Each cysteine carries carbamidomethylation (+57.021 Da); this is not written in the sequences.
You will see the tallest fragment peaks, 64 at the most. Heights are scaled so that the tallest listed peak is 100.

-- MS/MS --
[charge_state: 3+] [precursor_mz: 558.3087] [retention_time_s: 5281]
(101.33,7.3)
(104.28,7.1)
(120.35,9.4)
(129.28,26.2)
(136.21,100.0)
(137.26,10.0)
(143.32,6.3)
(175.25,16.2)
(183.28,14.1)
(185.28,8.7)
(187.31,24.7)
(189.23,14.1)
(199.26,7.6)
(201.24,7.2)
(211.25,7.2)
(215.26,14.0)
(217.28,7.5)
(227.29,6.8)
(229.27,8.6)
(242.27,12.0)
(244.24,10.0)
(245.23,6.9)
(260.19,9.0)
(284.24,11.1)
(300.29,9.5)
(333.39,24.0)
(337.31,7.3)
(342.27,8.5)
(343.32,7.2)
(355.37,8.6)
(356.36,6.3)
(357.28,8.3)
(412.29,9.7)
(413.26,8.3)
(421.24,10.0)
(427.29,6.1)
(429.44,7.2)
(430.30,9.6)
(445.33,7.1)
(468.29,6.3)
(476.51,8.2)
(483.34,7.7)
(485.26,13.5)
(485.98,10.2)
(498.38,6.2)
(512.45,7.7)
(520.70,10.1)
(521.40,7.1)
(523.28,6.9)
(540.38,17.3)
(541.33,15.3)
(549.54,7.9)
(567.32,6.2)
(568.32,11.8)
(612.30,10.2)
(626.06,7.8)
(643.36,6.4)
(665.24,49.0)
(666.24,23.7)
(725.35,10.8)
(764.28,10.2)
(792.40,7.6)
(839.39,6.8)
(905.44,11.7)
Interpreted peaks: {"175.25": "y1", "421.24": "y3", "211.25": "y3(2+)", "568.32": "y4", "665.24": "y5", "333.39": "y5(2+)", "764.28": "y6", "215.26": "b2", "187.31": "a2", "104.28": "Imm-M", "120.35": "Imm-F"}
Best hit: TLQPGLSLVVPFMDR (confident)
PTMs: none | Elemental formula: C76H125N19O21S | Theoretical neutral mass: 1671.9018 Da | Precursor mass error: +1.5 ppm | Intensity explained: 24% | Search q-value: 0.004 | Observed mass: 1671.904 Da | Residues the ladder does not order: T1-L2, Q3-V9, M13-D14

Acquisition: The analysed material came from Salmonella phage SPN3US. Experimental condition: material: cells; medium: M9CA medium with glucose. The proteins underwent trypsin digestion. The instrument was Orbitrap Fusion Lumos. Fragments were measured at unit resolution, so match them within 0.5 m/z.